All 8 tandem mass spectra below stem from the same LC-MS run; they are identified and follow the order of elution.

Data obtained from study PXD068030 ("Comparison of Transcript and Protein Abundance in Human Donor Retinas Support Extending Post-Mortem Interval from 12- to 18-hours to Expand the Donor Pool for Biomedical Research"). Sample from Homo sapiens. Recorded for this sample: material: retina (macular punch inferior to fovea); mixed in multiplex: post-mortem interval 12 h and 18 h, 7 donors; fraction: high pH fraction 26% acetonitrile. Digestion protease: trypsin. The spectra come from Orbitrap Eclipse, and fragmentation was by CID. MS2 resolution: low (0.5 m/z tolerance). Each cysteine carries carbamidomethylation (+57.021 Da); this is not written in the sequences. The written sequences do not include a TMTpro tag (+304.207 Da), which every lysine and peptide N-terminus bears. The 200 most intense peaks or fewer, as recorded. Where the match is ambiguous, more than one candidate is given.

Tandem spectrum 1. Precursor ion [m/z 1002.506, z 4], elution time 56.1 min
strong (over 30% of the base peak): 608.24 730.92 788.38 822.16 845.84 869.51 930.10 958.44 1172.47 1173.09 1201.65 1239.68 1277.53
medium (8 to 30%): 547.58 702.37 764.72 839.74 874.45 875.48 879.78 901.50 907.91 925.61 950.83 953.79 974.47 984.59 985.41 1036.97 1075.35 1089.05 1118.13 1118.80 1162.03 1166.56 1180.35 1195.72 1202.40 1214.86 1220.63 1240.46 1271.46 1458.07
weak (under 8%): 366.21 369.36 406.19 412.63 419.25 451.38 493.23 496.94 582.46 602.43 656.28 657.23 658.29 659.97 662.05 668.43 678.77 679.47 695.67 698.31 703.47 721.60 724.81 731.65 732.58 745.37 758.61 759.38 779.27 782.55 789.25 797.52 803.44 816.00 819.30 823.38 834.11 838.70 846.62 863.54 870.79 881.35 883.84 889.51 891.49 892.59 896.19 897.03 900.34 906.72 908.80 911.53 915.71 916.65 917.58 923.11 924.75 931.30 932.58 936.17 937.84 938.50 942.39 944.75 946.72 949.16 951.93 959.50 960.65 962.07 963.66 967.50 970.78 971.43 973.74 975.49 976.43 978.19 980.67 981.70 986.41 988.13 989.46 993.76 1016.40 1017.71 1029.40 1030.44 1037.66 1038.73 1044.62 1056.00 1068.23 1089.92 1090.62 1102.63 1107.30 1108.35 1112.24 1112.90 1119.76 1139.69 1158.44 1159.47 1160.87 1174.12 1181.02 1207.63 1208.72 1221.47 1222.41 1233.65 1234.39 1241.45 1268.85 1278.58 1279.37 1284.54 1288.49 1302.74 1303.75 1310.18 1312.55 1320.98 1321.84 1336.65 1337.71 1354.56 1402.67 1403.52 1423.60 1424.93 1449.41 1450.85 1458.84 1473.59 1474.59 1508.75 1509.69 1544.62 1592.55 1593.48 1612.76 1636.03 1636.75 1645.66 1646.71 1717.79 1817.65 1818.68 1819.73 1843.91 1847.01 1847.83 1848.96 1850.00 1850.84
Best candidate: KSPATPQAKPDGVTATAADEEEDEYSGGLC (99%)
Assigned peaks: 1201.65 b26^3 | 1172.47 b25^3 | 1239.68 b28^3 | 1173.09 b15-H2O^2 or b15-NH3^2 | 869.51 b18^3 | 788.38 b15^3 | 845.84 b17^3 | 822.16 b16^3 | 1118.13 b24^3 | 950.83 b20^3 | 1220.63 b27^3 | 1036.97 b22^3 or b12-H2O^2 | 907.91 b19^3 | 547.58 b5^2 | 1458.07 y25^2 | 656.28 y6 | 1473.59 y13 | 1158.44 y10 | 493.23 y5 | 1817.65 y17 | 900.34 y8 | 1029.40 y9 | 1159.47 y10 13C | 1818.68 y17 13C | 1645.66 y15 | 1646.71 y15 13C | 406.19 y4 | 1544.62 y14 | 1474.59 y13 13C

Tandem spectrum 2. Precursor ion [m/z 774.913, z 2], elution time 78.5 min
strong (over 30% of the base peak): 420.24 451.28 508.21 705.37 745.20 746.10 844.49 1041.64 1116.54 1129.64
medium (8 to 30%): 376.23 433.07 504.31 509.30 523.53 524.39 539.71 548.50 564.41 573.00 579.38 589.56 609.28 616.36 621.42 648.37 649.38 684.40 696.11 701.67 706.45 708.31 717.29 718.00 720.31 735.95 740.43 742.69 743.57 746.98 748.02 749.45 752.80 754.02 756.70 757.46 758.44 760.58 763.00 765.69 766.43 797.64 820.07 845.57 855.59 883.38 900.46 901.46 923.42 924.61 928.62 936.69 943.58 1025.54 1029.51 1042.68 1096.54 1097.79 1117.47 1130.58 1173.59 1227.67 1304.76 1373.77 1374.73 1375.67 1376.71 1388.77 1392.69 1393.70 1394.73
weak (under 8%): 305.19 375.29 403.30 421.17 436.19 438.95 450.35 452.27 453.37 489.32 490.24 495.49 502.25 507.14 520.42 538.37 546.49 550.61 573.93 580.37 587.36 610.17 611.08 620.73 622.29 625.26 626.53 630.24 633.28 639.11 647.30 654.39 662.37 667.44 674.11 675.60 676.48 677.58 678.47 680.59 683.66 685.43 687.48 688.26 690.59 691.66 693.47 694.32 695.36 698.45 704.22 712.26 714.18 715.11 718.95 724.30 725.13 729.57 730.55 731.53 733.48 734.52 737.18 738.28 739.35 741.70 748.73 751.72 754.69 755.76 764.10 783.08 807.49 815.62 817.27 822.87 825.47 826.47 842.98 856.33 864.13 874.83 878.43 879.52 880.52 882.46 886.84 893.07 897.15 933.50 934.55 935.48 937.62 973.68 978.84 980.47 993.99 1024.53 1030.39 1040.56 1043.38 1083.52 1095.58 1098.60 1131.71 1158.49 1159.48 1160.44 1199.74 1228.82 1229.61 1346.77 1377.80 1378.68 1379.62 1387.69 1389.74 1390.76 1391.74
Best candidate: DPVLDVWNMR (85%)
Assigned peaks: 1129.64 y9 | 705.37 y5 | 844.49 b5 | 420.24 y3 or b1 | 1374.73 b9 | 1130.58 y9 13C | 845.57 b5 13C | 706.45 y5 13C | 943.58 b6 | 1375.67 b9 13C | 616.36 b3 | 933.50 y7 | 489.32 a2 | 934.55 y7 13C

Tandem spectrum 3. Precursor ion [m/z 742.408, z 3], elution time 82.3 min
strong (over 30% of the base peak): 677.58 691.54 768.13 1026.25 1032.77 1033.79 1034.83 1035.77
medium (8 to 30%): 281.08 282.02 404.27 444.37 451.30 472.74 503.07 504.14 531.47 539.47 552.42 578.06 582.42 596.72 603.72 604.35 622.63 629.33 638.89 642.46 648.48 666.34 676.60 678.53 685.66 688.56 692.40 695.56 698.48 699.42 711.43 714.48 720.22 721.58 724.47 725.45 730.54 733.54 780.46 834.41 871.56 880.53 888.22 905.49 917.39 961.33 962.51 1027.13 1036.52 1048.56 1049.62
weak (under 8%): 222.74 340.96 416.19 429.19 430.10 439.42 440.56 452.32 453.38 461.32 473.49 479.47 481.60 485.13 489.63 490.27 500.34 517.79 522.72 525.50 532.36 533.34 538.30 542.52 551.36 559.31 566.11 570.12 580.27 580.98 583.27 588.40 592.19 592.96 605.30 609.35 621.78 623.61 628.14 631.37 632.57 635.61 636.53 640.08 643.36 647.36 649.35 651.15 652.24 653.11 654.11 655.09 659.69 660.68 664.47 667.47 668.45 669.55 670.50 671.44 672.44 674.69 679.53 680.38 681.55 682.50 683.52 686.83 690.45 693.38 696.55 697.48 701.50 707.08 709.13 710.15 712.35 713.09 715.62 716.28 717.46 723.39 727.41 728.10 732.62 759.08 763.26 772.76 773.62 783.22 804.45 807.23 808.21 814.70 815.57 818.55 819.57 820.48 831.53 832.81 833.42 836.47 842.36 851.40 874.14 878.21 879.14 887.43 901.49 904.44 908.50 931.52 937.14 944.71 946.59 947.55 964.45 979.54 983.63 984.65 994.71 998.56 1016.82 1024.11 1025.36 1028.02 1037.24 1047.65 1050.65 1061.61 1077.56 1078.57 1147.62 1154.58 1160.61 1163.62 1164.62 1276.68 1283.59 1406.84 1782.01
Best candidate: SSPDLTGVVTIYEDLRR (99%)
Assigned peaks: 768.13 y13^2 | 1026.25 b16^2 | 691.54 b4 | 451.30 a2 | 1048.56 y8-NH3 | 531.47 b8^2 | 917.39 y16^2 | 834.41 y6-NH3 or b13^2 | 1049.62 y8-NH3 13C | 962.51 b7 | 444.37 y3 | 692.40 b4 13C | 905.49 b6 | 622.63 b10-H2O^2 | 711.43 y12^2 | 1782.01 b14 | 1061.61 b8 | 804.45 b5 | 851.40 y6 | 1160.61 b9 | 964.45 y7 | 559.31 y4

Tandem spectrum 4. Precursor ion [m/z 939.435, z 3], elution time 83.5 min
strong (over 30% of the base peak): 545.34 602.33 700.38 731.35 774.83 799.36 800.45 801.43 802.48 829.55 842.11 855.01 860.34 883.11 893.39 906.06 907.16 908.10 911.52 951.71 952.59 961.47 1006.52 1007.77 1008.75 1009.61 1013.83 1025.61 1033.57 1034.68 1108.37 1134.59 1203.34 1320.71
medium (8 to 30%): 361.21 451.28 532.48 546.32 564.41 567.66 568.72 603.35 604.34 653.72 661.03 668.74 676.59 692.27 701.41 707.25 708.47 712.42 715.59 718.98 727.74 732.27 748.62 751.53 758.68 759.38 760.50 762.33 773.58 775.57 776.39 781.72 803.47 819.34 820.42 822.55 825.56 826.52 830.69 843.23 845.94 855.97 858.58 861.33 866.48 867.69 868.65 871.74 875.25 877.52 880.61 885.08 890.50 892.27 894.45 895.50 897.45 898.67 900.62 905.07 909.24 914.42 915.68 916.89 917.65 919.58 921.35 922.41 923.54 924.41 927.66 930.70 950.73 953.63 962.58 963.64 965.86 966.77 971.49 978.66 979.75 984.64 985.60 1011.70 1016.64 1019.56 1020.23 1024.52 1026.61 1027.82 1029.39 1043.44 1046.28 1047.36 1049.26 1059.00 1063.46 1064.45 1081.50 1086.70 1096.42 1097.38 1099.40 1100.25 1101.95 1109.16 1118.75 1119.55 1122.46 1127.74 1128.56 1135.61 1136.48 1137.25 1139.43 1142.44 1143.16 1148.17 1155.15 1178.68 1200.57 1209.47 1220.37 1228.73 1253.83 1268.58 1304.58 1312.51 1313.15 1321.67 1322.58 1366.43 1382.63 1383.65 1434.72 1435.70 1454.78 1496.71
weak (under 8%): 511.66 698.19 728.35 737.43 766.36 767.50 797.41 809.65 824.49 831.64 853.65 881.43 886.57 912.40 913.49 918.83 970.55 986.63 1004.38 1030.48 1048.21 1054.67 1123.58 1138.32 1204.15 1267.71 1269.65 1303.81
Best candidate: DTGEWLGAWNNCFTEEGPSSVR (99%)
Assigned peaks: 602.33 y6 | 1134.59 b8 | 1006.52 b6 | 906.06 y16^2 | 1108.37 b16^2 or y10 | 1320.71 b9 | 855.01 b12^2 | 842.11 y14^2 | 731.35 y7 | 893.39 b5 | 545.34 y5 | 860.34 y8 | 961.47 y9 | 774.83 b11^2 | 1136.48 b17^2 | 1135.61 b8 13C | 603.35 y6 13C | 732.27 y7 13C | 1268.58 y11 | 1382.63 y12 | 894.45 b5 13C | 877.52 y15^2 | 1043.44 b15^2 | 1063.46 b7 | 1496.71 y13 | 861.33 y8 13C | 361.21 y3 | 1228.73 b19^2 | 1434.72 b10 | 1383.65 y12 13C | 546.32 y5 13C | 1435.70 b10 13C | 1269.65 y11 13C

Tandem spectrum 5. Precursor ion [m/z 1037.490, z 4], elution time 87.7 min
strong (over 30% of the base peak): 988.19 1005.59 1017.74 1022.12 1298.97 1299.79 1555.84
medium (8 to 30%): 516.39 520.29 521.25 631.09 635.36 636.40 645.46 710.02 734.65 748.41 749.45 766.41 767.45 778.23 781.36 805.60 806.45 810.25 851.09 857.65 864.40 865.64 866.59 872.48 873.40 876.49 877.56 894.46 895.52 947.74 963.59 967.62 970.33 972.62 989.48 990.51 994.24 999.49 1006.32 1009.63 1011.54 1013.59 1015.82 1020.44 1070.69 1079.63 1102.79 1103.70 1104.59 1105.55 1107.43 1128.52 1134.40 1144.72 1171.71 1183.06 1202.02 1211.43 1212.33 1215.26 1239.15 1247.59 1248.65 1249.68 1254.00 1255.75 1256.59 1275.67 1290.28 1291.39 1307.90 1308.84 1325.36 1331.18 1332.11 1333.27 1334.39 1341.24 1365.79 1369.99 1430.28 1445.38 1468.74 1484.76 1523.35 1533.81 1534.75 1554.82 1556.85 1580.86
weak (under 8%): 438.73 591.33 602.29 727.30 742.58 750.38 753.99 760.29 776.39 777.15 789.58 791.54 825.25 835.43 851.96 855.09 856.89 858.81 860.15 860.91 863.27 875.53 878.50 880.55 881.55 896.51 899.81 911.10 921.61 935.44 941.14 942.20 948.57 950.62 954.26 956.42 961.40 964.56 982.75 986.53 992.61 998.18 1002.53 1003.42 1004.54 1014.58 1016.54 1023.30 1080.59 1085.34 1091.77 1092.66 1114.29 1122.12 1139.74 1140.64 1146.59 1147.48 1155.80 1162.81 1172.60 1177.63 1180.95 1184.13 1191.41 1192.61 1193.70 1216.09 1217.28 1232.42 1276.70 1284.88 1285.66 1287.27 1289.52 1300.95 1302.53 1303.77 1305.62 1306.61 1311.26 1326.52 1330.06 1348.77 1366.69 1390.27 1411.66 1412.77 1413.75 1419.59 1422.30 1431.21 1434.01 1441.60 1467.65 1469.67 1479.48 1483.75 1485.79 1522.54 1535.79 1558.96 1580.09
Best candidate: EGSGIGAIDSNLDWSHNFTNM(+15.99)LGYTDHQFTELTR (99%)
Assigned peaks: 876.49 b7 | 1104.59 b9 | 877.56 b7 13C | 748.41 b5 or y6-H2O | 989.48 b8 | 1580.86 y13 | 1307.90 y21^2 | 1533.81 b13 | 1247.59 y10 | 894.46 y7 | 766.41 y6 | 635.36 b4 | 1534.75 b13 13C | 990.51 b8 13C | 1105.55 b9 13C | 1468.74 y12 13C | 1467.65 y12 | 1146.59 y9 | 1305.62 b11 | 1306.61 b11 13C

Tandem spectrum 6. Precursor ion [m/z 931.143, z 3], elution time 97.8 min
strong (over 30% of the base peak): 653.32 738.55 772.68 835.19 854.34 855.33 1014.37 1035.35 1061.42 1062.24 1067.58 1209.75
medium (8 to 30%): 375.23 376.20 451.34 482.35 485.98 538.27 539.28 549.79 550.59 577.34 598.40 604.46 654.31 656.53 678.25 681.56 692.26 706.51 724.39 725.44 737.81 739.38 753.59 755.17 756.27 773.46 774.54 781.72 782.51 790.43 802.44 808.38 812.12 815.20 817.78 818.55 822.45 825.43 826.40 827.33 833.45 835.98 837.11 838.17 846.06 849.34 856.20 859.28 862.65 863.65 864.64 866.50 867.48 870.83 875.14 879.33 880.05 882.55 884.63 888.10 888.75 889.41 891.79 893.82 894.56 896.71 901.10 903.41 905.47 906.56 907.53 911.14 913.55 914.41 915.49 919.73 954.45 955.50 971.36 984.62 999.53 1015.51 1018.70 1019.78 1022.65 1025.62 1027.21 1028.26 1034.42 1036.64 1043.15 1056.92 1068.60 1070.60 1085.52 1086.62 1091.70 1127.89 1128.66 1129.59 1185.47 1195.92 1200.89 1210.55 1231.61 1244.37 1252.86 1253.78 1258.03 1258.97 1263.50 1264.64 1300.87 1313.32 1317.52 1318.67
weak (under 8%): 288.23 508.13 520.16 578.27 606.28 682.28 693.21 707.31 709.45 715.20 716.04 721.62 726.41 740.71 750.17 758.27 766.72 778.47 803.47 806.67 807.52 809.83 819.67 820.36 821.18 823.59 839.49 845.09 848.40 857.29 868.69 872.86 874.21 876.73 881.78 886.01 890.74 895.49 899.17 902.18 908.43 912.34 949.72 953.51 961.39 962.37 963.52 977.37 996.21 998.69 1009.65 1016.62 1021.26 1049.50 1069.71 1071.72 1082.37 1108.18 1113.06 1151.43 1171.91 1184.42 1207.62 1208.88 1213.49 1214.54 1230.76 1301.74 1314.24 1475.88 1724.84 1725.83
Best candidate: SNAPQIVAEM(+15.99)LSYLETADYSIR (99%)
Assigned peaks: 854.34 y14^2 | 653.32 y5 | 1067.58 y9 | 772.68 b12-H2O^2 | 825.43 y7 | 724.39 y6 | 919.73 b14^2 | 954.45 y8 | 654.31 y5 13C | 1252.86 b20^2 | 375.23 y3 | 538.27 y4 | 737.81 b11^2 | 577.34 b3 | 915.49 b6 | 802.44 b5 | 808.38 y7-NH3 | 725.44 y6 13C | 889.41 y15^2 | 1108.18 y19^2 | 1049.50 y9-H2O | 1725.83 b13 13C | 803.47 b5 13C | 288.23 y2 | 578.27 b3 13C | 1724.84 b13

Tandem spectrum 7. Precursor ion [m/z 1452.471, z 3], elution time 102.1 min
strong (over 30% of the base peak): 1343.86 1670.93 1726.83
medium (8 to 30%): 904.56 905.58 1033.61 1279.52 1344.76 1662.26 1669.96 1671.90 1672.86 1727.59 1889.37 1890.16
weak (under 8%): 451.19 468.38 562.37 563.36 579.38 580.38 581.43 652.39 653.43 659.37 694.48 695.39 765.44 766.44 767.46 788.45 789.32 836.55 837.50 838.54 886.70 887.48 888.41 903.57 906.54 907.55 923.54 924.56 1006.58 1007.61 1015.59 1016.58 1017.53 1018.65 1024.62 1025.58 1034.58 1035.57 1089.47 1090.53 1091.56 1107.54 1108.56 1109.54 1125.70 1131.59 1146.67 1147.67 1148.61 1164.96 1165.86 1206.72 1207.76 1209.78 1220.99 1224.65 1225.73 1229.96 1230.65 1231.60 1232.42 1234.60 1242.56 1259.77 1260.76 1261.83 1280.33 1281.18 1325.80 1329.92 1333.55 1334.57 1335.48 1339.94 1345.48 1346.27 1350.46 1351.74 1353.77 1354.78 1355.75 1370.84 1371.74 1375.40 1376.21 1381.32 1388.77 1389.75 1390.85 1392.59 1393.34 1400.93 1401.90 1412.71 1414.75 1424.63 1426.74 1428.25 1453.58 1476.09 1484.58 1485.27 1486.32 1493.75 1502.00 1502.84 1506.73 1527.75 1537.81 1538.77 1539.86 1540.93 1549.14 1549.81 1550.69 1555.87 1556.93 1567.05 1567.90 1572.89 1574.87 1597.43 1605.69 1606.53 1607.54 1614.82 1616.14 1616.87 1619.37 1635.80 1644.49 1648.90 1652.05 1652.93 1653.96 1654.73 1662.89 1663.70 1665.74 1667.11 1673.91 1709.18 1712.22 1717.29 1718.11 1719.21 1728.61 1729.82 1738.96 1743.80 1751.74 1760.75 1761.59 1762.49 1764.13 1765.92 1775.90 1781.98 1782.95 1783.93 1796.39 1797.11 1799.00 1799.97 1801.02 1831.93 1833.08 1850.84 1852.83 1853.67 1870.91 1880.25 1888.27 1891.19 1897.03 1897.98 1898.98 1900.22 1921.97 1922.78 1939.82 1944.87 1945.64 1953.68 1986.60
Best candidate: YIAIASTTVETTDPEKEVEPALELLEPIDQK (99%)
Assigned peaks: 1670.93 b13 | 1726.83 b26^2 | 904.56 y5 | 1671.90 b13 13C | 1279.52 b18^2 | 1669.96 y12 | 1662.26 b25^2 | 1033.61 y6 | 1889.37 b29^2 | 765.44 b4 | 1259.77 y8 | 579.38 y2 | 1206.72 b9-H2O | 836.55 b5 | 1016.58 y6-NH3 | 1353.77 b10 | 652.39 b3 | 1207.76 b9-H2O 13C | 1782.95 y13-NH3 13C | 1354.78 b10 13C | 1388.77 y9 | 1146.67 y7 | 1034.58 y6 13C | 1006.58 b7-H2O | 766.44 b4 13C | 1799.00 y13 | 1781.98 y13-NH3 | 1015.59 y6-H2O | 837.50 b5 13C | 1888.27 y29^2 | 1260.76 y8 13C | 1017.53 y6-NH3 13C | 562.37 y2-NH3 | 1147.67 y7 13C | 581.43 b2 | 1616.14 y23^2 | 1389.75 y9 13C | 923.54 b6 | 694.48 y3 | 653.43 b3 13C | 468.38 b1 | 887.48 y5-NH3 | 1325.80 a10 | 580.38 y2 13C | 1007.61 b7-H2O 13C | 695.39 y3 13C | 563.36 y2-NH3 13C | 888.41 y5-NH3 13C | 924.56 b6 13C

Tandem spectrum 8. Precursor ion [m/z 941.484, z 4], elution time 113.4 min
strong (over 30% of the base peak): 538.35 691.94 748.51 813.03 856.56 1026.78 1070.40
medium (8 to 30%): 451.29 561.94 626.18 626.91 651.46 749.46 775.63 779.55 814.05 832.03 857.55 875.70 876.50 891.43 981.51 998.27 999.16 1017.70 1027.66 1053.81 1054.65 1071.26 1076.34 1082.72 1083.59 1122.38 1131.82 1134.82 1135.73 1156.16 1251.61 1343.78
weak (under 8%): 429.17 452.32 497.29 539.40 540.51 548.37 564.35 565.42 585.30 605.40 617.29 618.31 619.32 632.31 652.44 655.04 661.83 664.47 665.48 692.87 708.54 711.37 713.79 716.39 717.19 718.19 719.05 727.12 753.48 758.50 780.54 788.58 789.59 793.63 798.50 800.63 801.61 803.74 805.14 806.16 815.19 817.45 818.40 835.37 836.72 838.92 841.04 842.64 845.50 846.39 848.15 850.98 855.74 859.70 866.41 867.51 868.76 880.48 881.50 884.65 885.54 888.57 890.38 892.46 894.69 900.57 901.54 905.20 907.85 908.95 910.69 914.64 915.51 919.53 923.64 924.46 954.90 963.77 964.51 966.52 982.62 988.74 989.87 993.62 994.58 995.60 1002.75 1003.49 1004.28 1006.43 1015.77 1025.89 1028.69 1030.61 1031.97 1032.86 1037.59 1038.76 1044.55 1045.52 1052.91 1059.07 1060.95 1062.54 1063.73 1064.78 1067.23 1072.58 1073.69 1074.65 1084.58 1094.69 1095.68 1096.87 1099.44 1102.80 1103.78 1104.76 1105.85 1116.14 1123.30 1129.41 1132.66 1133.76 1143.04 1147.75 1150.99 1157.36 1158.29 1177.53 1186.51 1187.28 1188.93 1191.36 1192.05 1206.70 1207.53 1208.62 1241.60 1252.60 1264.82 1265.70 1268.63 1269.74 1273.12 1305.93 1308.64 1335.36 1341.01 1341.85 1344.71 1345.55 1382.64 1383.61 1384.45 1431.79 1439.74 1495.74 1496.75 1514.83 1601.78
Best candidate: TTDEELEEMLESGNPAIFTSGIIDSQISK (99%)
Assigned peaks: 1026.78 y17^2 | 813.03 b11^2 | 856.56 b12^2 | 748.51 b10^2 | 1070.40 y18^2 | 538.35 y2 | 691.94 b9^2 | 1134.82 y19^2 | 1082.72 b17^2 | 651.46 y3 | 998.27 y16^2 | 451.29 y1 | 561.94 b7^2 | 1156.16 b18^2 | 1251.61 b8 | 981.51 y6 | 1017.70 y17-H2O^2 or b16-NH3^2 | 779.55 y4 | 539.40 y2 13C | 1094.69 y7 | 1382.64 b9 | 652.44 y3 13C | 880.48 b5 | 982.62 y6 13C | 1383.61 b9 13C | 1095.68 y7 13C | 1252.60 b8 13C | 881.50 b5 13C | 452.32 y1 13C | 1495.74 b10 | 780.54 y4 13C | 1496.75 b10 13C | 1264.82 y9